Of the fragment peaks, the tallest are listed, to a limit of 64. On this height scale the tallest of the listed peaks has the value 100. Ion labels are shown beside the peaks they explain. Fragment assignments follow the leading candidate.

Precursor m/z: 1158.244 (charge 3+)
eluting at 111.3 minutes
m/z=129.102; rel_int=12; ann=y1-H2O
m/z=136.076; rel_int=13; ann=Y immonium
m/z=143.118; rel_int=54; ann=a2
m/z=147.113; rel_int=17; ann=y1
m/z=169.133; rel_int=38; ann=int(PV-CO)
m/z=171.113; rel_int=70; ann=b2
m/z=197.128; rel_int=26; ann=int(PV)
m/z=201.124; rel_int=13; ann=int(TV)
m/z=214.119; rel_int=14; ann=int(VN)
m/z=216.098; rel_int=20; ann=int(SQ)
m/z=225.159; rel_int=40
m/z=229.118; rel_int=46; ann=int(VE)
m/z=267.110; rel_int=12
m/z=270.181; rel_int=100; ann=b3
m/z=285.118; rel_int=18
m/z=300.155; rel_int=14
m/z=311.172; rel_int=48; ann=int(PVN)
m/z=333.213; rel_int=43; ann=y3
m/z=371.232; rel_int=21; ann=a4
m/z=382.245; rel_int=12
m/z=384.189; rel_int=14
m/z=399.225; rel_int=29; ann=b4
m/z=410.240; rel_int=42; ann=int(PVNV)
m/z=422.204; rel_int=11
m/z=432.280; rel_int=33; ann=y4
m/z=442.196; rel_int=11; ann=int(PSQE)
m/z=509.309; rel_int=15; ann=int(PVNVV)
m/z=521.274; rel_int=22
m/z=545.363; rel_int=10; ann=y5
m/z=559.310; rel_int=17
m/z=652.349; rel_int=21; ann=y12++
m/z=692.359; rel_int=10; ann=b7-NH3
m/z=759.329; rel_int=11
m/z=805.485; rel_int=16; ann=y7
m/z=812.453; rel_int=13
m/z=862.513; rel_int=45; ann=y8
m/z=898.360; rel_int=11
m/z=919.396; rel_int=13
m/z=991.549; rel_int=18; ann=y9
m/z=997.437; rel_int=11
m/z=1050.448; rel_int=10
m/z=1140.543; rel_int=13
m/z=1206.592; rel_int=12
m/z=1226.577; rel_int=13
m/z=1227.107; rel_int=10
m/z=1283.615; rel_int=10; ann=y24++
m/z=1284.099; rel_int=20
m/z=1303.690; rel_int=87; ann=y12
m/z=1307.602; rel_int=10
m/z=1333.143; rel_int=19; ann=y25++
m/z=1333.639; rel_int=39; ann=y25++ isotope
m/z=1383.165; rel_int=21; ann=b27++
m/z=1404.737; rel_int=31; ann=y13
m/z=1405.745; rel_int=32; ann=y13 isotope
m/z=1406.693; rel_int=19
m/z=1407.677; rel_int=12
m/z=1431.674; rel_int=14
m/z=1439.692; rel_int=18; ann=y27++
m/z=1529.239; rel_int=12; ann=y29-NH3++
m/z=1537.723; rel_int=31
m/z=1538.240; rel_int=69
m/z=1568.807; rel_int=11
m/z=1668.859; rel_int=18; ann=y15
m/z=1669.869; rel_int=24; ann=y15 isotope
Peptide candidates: {"GLVEPVNVVDN[Deamidated]GDGTHTVTYTPSQEGPYIVSVK": "70%"}
Measured neutral mass: 3471.710 Da

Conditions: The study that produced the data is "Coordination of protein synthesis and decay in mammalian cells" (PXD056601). Species sampled: Mus musculus. The protein sample was treated with trypsin for digestion. The peptide ions were fragmented by HCD; the mass spectrometer was Orbitrap Exploris 480.